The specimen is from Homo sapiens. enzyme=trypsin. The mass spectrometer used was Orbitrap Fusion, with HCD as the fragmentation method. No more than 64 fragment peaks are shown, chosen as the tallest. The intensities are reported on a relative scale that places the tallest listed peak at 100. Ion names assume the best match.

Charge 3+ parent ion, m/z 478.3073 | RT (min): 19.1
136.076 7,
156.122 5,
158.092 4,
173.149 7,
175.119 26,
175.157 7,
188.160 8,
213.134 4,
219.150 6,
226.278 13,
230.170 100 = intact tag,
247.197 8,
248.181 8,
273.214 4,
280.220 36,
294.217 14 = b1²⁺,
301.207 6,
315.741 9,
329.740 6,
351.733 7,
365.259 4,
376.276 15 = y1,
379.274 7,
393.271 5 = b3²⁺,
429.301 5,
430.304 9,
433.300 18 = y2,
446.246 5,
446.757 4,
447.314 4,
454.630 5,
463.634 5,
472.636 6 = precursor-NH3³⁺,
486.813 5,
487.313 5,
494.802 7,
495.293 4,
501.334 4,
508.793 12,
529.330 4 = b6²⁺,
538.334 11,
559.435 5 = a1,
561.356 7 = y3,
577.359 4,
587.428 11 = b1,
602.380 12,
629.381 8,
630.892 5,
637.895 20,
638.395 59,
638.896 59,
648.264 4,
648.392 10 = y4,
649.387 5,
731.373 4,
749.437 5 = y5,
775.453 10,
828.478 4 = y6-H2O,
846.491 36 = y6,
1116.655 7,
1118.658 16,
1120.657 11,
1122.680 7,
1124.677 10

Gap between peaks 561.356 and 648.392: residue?
They sit 87.036 apart, and that matches serine (S) (residue mass 87.032).

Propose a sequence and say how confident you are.
[TMT6plex]-K[TMT6plex]PTSQGK[TMT6plex], 99%

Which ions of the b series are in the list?
b1, b3 and b6.

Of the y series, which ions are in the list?
y1, y2, y3, y4, y5 and y6.